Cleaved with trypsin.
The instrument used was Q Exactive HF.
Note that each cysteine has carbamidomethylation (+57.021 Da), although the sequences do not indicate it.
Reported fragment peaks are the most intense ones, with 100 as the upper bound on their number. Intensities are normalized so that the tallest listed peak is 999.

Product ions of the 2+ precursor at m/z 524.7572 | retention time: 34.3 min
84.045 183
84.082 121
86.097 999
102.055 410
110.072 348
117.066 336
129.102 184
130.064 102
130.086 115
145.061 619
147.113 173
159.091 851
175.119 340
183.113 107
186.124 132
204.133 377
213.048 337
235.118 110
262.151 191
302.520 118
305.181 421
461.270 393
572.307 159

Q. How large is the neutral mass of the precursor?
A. Applying (m/z − 1.00728) × 2 yields 1047.500 Da.

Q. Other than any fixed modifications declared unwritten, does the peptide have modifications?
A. None.

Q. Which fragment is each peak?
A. 84.045: Imm-E-H2O | 84.082: Imm-K-NH3 | 102.055: Imm-E | 117.066: a2 | 129.102: y1-H2O | 130.086: y1-NH3 | 145.061: b2 | 147.113: y1 | 159.091: Imm-W | 186.124: y2-H2O | 204.133: y2 | 305.181: y3 | 461.270: y5 | 572.307: y6-NH3

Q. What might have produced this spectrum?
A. SGEWQGVTGK
Confidence: confident

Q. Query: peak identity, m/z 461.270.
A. Ion: y5. m/z: 461.270. Corresponds to the last 5 residues (GVTGK), charge 1+.

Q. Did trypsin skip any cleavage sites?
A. Zero.

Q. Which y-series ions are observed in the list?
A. y1, y2, y3 and y5.